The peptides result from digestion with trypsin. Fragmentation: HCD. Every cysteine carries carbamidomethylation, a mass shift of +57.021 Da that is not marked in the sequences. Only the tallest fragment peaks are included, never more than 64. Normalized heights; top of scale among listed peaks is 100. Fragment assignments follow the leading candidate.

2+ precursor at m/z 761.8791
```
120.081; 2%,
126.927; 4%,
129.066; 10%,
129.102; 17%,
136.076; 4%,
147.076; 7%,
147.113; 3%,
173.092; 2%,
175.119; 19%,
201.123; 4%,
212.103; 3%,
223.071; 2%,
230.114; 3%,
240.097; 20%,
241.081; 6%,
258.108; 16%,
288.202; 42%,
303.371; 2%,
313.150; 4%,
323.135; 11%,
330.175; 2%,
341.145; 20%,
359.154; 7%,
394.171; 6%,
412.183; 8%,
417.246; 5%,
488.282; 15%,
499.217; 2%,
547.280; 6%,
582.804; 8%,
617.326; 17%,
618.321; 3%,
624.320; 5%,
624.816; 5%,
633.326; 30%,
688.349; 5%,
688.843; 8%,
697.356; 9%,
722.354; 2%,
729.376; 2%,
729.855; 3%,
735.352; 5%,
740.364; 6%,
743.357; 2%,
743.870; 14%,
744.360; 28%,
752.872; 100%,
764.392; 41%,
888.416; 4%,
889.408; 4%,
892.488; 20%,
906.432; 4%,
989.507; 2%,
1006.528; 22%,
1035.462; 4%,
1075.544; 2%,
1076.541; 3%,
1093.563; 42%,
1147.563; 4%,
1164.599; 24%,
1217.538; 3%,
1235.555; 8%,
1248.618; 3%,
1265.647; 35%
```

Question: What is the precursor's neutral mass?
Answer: 1521.744 Da, from (m/z − 1.00728) × 2.

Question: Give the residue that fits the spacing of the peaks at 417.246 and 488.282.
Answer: The interval measures 71.036 and matches alanine (A), residue mass 71.037.

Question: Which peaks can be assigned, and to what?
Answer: 120.081 -> imm(F), 173.092 -> internal-TA, 175.119 -> y1, 230.114 -> a2, 240.097 -> b2-18, 241.081 -> b2-17, 258.108 -> b2, 288.202 -> y2, 330.175 -> internal-SNK, 341.145 -> b3-18, 359.154 -> b3, 412.183 -> b4-18, 417.246 -> y3, 488.282 -> y4, 499.217 -> b5-18, 547.280 -> y9^2, 582.804 -> y10^2, 617.326 -> y5, 624.320 -> y11-18^2, 624.816 -> y11-17^2, 633.326 -> y11^2, 688.349 -> y12-18^2, 688.843 -> y12-17^2, 697.356 -> y12^2, 752.872 -> parent-18^2, 764.392 -> y6, 888.416 -> b8-18, 889.408 -> b8-17, 892.488 -> y7, 906.432 -> b8, 989.507 -> y8-17, 1006.528 -> y8, 1075.544 -> y9-18, 1076.541 -> y9-17, 1093.563 -> y9, 1147.563 -> y10-17, 1164.599 -> y10, 1217.538 -> b11-18, 1235.555 -> b11, 1248.618 -> y11-17, 1265.647 -> y11

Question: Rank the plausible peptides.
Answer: EQTASNKFEAEIR (0.99)

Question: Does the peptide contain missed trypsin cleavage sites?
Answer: The count is 1, after K7.

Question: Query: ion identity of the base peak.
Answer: m/z 752.872 = parent-18^2; the whole peptide after loss of water.

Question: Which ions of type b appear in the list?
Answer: b2, b3, b8 and b11.

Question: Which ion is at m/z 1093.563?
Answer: What appears at m/z 1093.563 is y9, namely the last 9 residues (SNKFEAEIR), charge 1+.